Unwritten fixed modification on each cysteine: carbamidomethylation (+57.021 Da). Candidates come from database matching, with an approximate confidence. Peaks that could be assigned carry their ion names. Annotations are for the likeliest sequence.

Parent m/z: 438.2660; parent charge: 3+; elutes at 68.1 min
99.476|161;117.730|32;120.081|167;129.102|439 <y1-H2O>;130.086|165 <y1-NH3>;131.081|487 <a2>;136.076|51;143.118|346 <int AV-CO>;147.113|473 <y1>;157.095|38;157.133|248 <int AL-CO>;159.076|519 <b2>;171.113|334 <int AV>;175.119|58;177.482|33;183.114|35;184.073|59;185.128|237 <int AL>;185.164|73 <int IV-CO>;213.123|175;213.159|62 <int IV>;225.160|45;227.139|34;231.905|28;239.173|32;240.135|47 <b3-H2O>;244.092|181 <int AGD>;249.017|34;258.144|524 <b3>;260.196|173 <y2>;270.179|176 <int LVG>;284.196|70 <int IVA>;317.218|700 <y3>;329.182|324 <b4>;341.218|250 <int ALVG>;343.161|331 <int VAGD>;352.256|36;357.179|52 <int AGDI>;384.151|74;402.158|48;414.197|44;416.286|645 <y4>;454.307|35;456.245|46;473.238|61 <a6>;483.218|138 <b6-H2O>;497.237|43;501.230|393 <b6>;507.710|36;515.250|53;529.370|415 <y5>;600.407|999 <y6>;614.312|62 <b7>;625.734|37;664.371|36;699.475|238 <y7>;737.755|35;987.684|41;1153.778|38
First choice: SAVAGDIVALVGLK (99%)
Mods: none | Formula: C59H105N15O18 | Explained intensity: 85% | Backbone bonds with an ion: 11 of 13 | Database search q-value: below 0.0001 | Species: Phaeodactylum tricornutum | Measured neutral mass: 1311.776 Da | Order not fixed by the main ion series: S1-A2, G5-D6

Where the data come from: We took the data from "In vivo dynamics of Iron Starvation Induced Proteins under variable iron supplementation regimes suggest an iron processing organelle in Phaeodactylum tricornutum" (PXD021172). Organism(s): Phaeodactylum tricornutum. For digestion, trypsin was used. Instrument for these spectra: Q Exactive Plus.